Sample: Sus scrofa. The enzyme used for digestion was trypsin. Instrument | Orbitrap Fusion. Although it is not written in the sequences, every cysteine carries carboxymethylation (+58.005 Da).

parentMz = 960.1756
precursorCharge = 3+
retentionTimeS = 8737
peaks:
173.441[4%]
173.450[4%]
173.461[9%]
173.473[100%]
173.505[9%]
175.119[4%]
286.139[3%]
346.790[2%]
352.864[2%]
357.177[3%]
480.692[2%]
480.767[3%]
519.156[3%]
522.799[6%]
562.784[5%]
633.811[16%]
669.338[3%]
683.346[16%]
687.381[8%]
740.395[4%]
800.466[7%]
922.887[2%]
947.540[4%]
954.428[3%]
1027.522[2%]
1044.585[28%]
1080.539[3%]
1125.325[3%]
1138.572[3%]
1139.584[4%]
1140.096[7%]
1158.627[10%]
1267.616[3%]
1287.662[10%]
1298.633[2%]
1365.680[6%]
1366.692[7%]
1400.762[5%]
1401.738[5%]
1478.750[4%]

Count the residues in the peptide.
Residues: 26.

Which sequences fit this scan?
LGDPAEYAHLAQVIIENPFLNGEVIR
Estimated confidence: secure

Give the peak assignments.
1044.585,y9+
633.811,b12++
683.346,b13++
1287.662,y11+
1158.627,y10+
687.381,y6+
1140.096,y20-NH3++
1366.692,b13+ M+1
800.466,y7+
522.799,y9++
1365.680,b13+
1400.762,y12+
947.540,y8+
175.119,y1+
1478.750,b14+
954.428,b9+
357.177,internal-IEN
286.139,b3+
1138.572,b11+

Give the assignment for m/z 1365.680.
The ion observed at m/z 1365.680 is b13+. It represents the first 13 residues (LGDPAEYAHLAQV), charge 1+.